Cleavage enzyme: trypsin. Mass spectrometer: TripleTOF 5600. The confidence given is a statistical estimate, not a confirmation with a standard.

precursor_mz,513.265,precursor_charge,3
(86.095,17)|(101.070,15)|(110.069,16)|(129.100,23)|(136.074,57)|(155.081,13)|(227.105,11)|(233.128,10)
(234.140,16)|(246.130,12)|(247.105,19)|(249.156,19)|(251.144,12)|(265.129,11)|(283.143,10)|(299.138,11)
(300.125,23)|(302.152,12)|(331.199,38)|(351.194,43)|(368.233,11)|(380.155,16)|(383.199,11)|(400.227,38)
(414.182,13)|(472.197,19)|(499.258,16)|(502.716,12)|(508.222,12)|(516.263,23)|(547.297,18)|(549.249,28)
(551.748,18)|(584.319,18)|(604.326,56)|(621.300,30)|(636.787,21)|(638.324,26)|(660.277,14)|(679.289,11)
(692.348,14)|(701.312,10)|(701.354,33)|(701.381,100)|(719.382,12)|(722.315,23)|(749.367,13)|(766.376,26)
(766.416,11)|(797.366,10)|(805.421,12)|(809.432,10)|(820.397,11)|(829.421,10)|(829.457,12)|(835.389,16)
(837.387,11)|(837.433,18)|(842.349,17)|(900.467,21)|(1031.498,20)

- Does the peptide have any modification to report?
  None to report.

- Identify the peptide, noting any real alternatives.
  GANGAPGIAGAPGFPGAR, very high

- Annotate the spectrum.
  y7 = 701.381, y6 = 604.326, y7++ = 351.194, y4 = 400.227, b8-NH3 = 621.300, b8 = 638.324, b10 = 766.376, b4 = 300.125, y10 = 900.467, y5 = 547.297, y13++ = 584.319, b11 = 837.433, imm. L/I = 86.095, a2 = 101.070, b9-NH3 = 692.348, internal-PG = 155.081, b10-NH3 = 749.367, internal-PGF = 302.152, b7-NH3 = 508.222, y4-NH3 = 383.199, b11-NH3 = 820.397, y9 = 829.421

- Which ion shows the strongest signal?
  Ion: y7. m/z: 701.381. Corresponds to the last 7 residues (PGFPGAR), charge 1+.

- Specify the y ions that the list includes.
  y4, y5, y6, y7, y9, y10 and y13.

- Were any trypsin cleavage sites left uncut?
  Missed sites: 0.

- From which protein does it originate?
  Collagen alpha-1(I) chain (COL1A1, P02452), residues 398 to 415.